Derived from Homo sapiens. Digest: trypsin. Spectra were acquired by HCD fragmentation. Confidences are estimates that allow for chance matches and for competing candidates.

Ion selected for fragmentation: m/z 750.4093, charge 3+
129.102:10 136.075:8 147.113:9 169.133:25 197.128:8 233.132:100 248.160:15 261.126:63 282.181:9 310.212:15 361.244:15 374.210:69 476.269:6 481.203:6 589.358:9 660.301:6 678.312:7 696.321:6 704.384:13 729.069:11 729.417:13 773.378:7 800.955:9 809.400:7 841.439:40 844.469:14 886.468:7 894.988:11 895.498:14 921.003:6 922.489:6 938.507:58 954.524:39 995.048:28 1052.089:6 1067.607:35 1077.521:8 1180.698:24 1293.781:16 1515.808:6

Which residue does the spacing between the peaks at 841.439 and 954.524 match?
That is a gap of 113.085, so it matches leucine or isoleucine (L/I) (residue mass 113.084).

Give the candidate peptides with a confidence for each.
M[Oxidation]LISTSSGYLLILHDLDLTK, high

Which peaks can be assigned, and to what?
  129.102 y1-H2O
  136.075 immonium Y
  147.113 y1
  197.128 b2-CH4SO
  233.132 a2
  248.160 y2
  261.126 b2
  310.212 b3-CH4SO
  361.244 y3
  374.210 b3
  476.269 y4
  481.203 HDLD internal
  589.358 y5
  704.384 y6
  800.955 y14++
  841.439 y7
  844.469 y15++
  886.468 y16-NH3++
  894.988 y16++
  938.507 y17++
  954.524 y8
  995.048 y18++
  1067.607 y9
  1180.698 y10
  1293.781 y11

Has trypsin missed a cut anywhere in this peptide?
None present.

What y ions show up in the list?
y1, y2, y3, y4, y5, y6, y7, y8, y9, y10, y11, y14, y15, y16, y17 and y18.